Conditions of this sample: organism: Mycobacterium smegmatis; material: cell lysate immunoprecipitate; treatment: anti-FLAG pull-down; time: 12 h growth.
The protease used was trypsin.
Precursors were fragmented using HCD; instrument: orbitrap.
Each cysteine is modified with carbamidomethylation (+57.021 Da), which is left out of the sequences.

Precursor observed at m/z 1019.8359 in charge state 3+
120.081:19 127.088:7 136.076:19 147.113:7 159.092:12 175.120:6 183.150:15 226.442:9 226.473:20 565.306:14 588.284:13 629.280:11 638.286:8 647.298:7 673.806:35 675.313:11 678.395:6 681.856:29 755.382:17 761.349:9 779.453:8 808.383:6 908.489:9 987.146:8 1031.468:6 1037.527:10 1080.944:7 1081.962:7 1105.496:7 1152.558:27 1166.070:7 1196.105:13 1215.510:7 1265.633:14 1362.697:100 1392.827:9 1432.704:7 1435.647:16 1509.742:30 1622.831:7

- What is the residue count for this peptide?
  It has 28 residues.

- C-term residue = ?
  The residue is arginine (R).

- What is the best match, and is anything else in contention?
  ATLGNMSPEFGSTAAIFPIDEETINYLR 99%

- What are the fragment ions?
  y11 (1362.697), y12 (1509.742), y11²⁺ (681.856), y9 (1152.558), immonium Y (136.076), immonium F (120.081), y12²⁺ (755.382), b15 (1435.647), y4 (565.306), y10 (1265.633), b6 (588.284), b7 (675.313), y8 (1037.527), y7 (908.489), y6 (779.453), b11 (1105.496), y13 (1622.831), b10-NH3 (1031.468), y5 (678.395), y1 (175.120)